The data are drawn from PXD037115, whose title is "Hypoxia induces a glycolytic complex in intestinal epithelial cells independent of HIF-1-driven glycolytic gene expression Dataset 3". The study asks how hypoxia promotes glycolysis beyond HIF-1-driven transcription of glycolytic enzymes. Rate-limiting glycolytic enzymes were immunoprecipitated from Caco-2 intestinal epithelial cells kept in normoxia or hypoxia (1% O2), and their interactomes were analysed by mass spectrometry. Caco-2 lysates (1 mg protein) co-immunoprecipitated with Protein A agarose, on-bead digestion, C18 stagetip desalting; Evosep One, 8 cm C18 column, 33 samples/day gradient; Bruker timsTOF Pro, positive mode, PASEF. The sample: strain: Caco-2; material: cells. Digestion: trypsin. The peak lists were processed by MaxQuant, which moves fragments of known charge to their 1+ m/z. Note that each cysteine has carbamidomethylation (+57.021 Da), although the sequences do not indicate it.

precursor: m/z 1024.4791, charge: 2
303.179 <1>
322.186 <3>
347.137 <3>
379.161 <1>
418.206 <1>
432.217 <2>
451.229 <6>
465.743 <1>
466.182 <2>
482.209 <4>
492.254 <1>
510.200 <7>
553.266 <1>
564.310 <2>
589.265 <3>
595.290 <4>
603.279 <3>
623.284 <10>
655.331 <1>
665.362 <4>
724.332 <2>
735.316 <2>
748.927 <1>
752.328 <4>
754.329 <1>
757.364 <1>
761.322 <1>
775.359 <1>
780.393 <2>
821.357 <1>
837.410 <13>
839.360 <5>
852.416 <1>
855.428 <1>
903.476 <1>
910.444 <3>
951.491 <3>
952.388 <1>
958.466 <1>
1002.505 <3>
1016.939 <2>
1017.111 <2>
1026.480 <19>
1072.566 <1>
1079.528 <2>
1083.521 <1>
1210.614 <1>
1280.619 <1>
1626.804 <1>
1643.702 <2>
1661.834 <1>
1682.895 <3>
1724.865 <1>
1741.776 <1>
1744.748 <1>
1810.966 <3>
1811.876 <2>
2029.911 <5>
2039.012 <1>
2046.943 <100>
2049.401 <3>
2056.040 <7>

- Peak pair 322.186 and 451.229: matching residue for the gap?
  The match is glutamate (E): gap 129.043, residue mass 129.043.

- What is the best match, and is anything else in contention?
  MSQYLESMQIGDTIEFR, 0.99

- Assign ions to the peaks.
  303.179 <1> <unassigned>
322.186 <3> <y2>
347.137 <3> <b3>
379.161 <1> <int. SQY>
418.206 <1> <unassigned>
432.217 <2> <unassigned>
451.229 <6> <y3>
465.743 <1> <unassigned>
466.182 <2> <unassigned>
482.209 <4> <a4>
492.254 <1> <unassigned>
510.200 <7> <b4>
553.266 <1> <unassigned>
564.310 <2> <y4>
589.265 <3> <unassigned>
595.290 <4> <a5>
603.279 <3> <unassigned>
623.284 <10> <b5>
655.331 <1> <unassigned>
665.362 <4> <y5>
724.332 <2> <a6>
735.316 <2> <unassigned>
748.927 <1> <unassigned>
752.328 <4> <b6>
754.329 <1> <unassigned>
757.364 <1> <unassigned>
761.322 <1> <unassigned>
775.359 <1> <unassigned>
780.393 <2> <y6>
821.357 <1> <b7-H2O>
837.410 <13> <y7>
839.360 <5> <b7>
852.416 <1> <unassigned>
855.428 <1> <unassigned>
903.476 <1> <unassigned>
910.444 <3> <unassigned>
951.491 <3> <unassigned>
952.388 <1> <b8-H2O>
958.466 <1> <unassigned>
1002.505 <3> <unassigned>
1016.939 <2> <unassigned>
1017.111 <2> <unassigned>
1026.480 <19> <unassigned>
1072.566 <1> <unassigned>
1079.528 <2> <unassigned>
1083.521 <1> <unassigned>
1210.614 <1> <unassigned>
1280.619 <1> <unassigned>
1626.804 <1> <unassigned>
1643.702 <2> <unassigned>
1661.834 <1> <unassigned>
1682.895 <3> <unassigned>
1724.865 <1> <unassigned>
1741.776 <1> <unassigned>
1744.748 <1> <unassigned>
1810.966 <3> <unassigned>
1811.876 <2> <y15-H2O>
2029.911 <5> <unassigned>
2039.012 <1> <unassigned>
2046.943 <100> <unassigned>
2049.401 <3> <unassigned>
2056.040 <7> <unassigned>

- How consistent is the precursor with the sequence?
  The deviation from the calculated m/z of 1024.4768 is +2.2 ppm.

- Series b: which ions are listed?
  b3, b4, b5, b6 and b7.

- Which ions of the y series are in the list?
  y2, y3, y4, y5, y6 and y7.

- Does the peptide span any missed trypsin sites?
  None.